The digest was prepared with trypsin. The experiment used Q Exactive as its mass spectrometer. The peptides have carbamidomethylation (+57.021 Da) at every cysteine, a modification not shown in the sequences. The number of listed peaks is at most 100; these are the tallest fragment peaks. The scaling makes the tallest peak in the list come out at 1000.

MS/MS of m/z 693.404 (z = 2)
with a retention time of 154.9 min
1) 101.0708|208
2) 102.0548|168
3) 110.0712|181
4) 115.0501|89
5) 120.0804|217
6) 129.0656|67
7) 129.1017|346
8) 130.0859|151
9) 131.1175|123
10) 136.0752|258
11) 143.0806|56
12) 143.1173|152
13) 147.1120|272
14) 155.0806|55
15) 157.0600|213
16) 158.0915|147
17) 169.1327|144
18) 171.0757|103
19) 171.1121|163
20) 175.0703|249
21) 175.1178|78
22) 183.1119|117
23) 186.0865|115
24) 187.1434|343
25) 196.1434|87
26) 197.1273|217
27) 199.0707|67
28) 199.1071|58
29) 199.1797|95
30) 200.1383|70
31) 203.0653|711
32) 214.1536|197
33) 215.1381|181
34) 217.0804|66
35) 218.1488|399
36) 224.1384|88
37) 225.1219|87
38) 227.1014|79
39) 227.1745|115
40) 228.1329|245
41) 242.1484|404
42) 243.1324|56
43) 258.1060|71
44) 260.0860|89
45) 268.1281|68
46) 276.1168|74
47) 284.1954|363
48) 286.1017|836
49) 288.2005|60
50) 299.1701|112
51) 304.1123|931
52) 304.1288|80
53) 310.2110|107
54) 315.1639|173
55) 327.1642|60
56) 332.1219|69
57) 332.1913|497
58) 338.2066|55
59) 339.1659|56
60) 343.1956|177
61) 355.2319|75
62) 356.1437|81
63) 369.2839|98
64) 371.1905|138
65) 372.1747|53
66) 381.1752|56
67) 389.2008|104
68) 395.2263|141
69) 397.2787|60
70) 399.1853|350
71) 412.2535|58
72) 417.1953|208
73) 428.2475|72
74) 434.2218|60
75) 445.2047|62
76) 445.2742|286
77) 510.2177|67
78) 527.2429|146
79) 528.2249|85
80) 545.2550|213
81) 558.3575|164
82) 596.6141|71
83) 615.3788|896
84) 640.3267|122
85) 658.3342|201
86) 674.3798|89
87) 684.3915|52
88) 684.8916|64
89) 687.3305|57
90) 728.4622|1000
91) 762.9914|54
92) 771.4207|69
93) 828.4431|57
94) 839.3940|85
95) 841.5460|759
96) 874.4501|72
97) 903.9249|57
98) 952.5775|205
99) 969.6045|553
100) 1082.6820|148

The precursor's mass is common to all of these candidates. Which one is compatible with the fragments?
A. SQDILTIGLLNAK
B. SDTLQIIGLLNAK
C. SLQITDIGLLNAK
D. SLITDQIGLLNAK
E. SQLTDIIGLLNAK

B (SDTLQIIGLLNAK). The matched b and y ions number 10 for A, 17 for B, 10 for C, 10 for D and 12 for E.

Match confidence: 99%
Fragment matches: 101.0708 immonium Q; 129.1017 y1-H2O; 130.0859 y1-NH3; 143.1173 internal IG-CO; 147.1120 y1; 158.0915 internal NA-CO; 171.1121 internal IG; 175.0703 a2; 186.0865 internal NA; 187.1434 internal TL-CO; 197.1273 internal TL-H2O; 199.0707 internal DT-H2O; 199.1797 internal II-CO; 200.1383 y2-H2O; 203.0653 b2; 214.1536 internal LQ-CO; 215.1381 internal TL; 217.0804 internal DT; 218.1488 y2; 227.1745 internal II; 228.1329 internal LN; 242.1484 internal LQ; 276.1168 a3; 284.1954 internal IIG; 286.1017 b3-H2O; 299.1701 internal LNA; 304.1123 b3; 315.1639 y3-NH3; 332.1913 y3; 343.1956 internal TLQ; 355.2319 internal LQI; 389.2008 a4; 397.2787 internal IIGL; 399.1853 b4-H2O; 412.2535 internal QIIG; 417.1953 b4; 428.2475 y4-NH3; 445.2742 y4; 527.2429 b5-H2O; 528.2249 b5-NH3; 545.2550 b5; 558.3575 y5; 615.3788 y6; 640.3267 b6-H2O; 658.3342 b6; 684.3915 parent-H2O(2+); 684.8916 parent-NH3(2+); 728.4622 y7; 771.4207 b7; 828.4431 b8; 841.5460 y8; 952.5775 y9-NH3; 969.6045 y9; 1082.6820 y10